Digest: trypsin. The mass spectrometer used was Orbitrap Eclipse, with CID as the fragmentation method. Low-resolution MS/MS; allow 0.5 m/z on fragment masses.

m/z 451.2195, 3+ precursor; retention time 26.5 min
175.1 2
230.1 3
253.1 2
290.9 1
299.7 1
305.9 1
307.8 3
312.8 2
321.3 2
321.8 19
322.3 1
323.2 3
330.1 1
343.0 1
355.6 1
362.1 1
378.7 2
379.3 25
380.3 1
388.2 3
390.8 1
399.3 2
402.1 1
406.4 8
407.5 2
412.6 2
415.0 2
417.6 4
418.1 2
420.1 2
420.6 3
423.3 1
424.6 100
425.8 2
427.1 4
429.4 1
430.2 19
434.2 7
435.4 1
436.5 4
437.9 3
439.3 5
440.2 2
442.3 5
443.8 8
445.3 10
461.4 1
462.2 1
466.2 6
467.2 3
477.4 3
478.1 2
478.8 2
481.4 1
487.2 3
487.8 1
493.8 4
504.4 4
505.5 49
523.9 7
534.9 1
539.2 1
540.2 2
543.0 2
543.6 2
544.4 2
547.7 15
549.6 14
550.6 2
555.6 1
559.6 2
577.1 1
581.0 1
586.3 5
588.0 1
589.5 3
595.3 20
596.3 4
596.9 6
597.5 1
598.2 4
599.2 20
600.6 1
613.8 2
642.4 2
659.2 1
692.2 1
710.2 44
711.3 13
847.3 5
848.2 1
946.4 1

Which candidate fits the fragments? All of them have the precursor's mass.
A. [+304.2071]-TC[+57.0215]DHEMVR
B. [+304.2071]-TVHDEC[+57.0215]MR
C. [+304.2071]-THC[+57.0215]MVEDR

Choice B, [+304.2071]-TVHDEC[+57.0215]MR. Series b and y, matched ions: 5 for A, 17 for B and 7 for C.

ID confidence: 99%
Peaks accounted for:
| m/z | ion |
|---|---|
| 175.1 | y1+ |
| 321.8 | b3++ |
| 379.3 | b4++ |
| 406.4 | b1+ |
| 407.5 | b1+ isotope |
| 424.6 | y6++ |
| 443.8 | b5++ |
| 445.3 | prec-H2O+++ |
| 466.2 | y3+ |
| 477.4 | a2+ |
| 505.5 | b2+ |
| 523.9 | b6++ |
| 589.5 | b7++ |
| 595.3 | y4+ |
| 596.3 | y4+ isotope |
| 710.2 | y5+ |
| 711.3 | y5+ isotope |
| 847.3 | y6+ |
| 848.2 | y6+ isotope |